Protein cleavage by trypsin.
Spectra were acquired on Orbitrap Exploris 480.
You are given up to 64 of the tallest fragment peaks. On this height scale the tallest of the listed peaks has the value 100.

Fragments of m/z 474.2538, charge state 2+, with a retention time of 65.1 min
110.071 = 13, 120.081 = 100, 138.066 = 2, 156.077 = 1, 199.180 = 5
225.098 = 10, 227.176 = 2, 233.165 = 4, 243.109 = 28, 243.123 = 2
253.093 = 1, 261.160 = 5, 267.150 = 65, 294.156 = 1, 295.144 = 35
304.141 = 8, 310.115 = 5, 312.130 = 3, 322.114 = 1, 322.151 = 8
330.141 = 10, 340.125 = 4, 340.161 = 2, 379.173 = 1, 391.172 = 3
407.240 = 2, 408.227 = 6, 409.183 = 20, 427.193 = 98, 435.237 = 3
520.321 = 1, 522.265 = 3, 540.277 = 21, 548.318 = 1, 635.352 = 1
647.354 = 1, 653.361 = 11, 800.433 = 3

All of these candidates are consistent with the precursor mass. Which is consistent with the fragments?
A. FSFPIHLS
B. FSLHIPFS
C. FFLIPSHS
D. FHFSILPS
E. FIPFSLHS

FFLIPSHS, candidate C.

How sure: near certain
Identified fragments: 243.109 -> y2 | 330.141 -> y3 | 427.193 -> y4 | 540.277 -> y5 | 653.361 -> y6 | 800.433 -> y7 | 295.144 -> b2 | 408.227 -> b3 | 225.098 -> y2-H2O | 312.130 -> y3-H2O | 409.183 -> y4-H2O | 522.265 -> y5-H2O | 635.352 -> y6-H2O | 267.150 -> a2 | 199.180 -> int(LI-CO) | 227.176 -> int(LI) | 233.165 -> int(FL-CO) | 261.160 -> int(FL) | 304.141 -> int(PSH-H2O) | 322.151 -> int(PSH) | 435.237 -> int(IPSH) | 110.071 -> immonium H | 120.081 -> immonium F